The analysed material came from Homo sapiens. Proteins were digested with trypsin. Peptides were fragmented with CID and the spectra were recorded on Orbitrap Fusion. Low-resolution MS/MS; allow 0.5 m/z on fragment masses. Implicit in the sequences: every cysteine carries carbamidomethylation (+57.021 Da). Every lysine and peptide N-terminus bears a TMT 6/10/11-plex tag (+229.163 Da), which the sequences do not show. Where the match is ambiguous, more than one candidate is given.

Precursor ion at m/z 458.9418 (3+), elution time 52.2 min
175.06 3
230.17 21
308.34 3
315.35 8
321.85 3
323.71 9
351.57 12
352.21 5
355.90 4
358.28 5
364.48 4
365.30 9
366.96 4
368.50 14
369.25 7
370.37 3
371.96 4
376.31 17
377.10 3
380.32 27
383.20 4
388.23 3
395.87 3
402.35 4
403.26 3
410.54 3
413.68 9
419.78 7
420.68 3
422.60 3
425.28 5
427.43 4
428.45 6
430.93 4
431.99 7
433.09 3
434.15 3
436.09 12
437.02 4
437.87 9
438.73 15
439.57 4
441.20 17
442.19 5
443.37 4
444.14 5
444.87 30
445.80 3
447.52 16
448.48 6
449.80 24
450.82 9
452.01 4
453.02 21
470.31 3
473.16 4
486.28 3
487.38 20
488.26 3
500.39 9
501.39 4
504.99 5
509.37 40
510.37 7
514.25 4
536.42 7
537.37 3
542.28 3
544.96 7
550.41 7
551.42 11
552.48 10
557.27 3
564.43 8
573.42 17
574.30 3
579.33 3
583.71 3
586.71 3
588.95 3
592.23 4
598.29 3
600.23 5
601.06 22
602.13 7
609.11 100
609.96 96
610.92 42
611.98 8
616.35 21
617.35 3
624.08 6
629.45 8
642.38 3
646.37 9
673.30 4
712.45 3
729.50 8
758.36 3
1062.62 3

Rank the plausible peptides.
QEELNRK
Confidence: high

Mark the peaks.
376.31  y1
646.37  y3
323.71  y3(2+)
380.32  y4(2+)
444.87  y5(2+)
509.37  y6(2+)
487.38  b2
616.35  b3
729.50  b4
365.30  b4(2+)
500.39  b6(2+) or y6-H2O(2+)
453.02  p-H2O(3+)
488.26  b2 iso1
617.35  b3 iso1

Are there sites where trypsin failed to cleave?
Cleavage was missed after R6, for a total of 1.

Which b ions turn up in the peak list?
b2, b3 and b4.